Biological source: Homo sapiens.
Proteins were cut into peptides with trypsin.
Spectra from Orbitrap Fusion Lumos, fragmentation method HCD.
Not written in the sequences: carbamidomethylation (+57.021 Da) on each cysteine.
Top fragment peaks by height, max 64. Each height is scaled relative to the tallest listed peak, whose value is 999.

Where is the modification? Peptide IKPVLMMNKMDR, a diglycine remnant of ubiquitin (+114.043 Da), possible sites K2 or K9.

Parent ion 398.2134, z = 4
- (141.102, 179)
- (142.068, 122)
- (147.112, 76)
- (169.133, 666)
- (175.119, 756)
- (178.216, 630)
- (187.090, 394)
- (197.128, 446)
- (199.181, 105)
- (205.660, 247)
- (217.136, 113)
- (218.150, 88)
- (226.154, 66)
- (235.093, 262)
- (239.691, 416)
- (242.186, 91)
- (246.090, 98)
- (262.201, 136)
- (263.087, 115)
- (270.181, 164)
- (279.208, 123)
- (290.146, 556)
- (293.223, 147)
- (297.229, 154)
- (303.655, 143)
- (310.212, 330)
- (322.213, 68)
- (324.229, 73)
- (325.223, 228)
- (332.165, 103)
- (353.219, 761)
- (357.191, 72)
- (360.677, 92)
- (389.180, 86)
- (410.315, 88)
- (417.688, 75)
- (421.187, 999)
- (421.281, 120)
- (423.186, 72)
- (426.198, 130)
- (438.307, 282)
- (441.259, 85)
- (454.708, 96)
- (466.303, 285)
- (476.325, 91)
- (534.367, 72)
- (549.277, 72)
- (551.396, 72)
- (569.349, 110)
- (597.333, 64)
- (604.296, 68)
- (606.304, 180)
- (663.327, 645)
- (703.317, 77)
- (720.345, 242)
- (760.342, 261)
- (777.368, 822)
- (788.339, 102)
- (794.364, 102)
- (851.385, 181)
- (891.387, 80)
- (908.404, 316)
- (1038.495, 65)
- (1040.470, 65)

Site: K9. Peptide: IKPVLMMNK[GG]MDR. Placement on K9 fits b4 at 438.307, y5 at 777.368 and y6 at 908.404; placement on K2 does not.

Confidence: very strong, 99%
Fragment assignments: 175.12 y1; 242.19 b2; 290.15 y2; 310.21 PVL internal; 322.21 b3-NH3; 325.22 KPV internal; 332.17 y4++; 410.32 a4; 421.19 y3; 421.28 b4-NH3; 438.31 b4; 454.71 y6++; 534.37 b5-NH3; 551.40 b5; 663.33 y4; 760.34 y5-NH3; 777.37 y5; 891.39 y6-NH3; 908.40 y6